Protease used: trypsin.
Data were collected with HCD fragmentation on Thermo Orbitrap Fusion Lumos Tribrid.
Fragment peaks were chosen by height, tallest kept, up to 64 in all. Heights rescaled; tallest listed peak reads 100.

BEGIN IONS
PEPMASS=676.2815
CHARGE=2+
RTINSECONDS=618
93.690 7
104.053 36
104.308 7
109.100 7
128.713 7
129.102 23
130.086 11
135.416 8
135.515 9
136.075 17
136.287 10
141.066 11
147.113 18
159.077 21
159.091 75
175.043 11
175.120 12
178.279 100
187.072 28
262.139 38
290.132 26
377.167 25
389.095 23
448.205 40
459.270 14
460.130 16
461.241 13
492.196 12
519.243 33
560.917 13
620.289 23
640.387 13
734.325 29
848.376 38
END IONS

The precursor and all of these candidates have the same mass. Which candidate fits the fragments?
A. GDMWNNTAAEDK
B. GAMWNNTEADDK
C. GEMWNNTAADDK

Answer: C
Matches among the b and y ions: 2 for A, 4 for B and 9 for C.

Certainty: firm
Assigned peaks: 159.091 imm(W), 448.205 y4, 262.139 y2, 848.376 y8, 104.053 imm(M), 519.243 y5, 734.325 y7, 187.072 b2, 377.167 y3, 620.289 y6, 129.102 y1-H2O, 159.077 a2, 147.113 y1, 130.086 y1-NH3